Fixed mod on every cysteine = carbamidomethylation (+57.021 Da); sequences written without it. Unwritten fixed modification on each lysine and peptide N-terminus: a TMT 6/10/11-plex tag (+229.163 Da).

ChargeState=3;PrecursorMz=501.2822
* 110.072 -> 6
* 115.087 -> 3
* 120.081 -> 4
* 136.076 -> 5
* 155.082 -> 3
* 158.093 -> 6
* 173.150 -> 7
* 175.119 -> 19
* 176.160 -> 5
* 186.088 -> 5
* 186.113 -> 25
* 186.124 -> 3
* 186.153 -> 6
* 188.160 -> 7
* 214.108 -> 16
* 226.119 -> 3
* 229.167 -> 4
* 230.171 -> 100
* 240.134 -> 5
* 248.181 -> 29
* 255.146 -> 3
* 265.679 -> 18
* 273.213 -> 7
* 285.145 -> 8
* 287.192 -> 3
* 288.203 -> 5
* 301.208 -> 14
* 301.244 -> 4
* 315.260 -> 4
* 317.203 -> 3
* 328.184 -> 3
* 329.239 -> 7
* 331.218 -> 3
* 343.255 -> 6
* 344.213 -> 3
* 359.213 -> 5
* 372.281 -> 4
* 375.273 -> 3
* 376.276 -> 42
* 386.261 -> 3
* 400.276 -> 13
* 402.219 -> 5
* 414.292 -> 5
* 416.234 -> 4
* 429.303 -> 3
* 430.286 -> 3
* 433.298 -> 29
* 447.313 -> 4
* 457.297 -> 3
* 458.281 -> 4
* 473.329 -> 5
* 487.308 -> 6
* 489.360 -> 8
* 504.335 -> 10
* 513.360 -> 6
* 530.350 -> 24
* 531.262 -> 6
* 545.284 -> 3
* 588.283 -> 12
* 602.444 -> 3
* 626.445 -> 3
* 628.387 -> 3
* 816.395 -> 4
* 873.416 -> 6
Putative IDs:
- GEDGLDGVPGK	99%
Mods: only the fixed ones; Chemical formula: C59[13C]8H110N14[15N]2O22; Precursor mass error: +3.9 ppm; Explained intensity: 43%; Source protein: phosphoribosylaminoimidazolesuccinocarboxamide synthase (EMIHUDRAFT_423817, R1EYS6); Organism: Emiliania huxleyi
Peaks accounted for: 376.276 -> y(1); 433.298 -> y(2); 530.350 -> y(3); 265.679 -> y(3)^2+; 287.192 -> b(1); 416.234 -> b(2); 531.262 -> b(3); 588.283 -> b(4); 816.395 -> b(6); 873.416 -> b(7); 230.171 -> whole tag

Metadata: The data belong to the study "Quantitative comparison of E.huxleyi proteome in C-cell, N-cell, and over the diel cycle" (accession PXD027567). The sample analysed here came from Emiliania huxleyi. The peptides result from digestion with trypsin. The peptide ions were fragmented by HCD; the mass spectrometer was Q Exactive HF.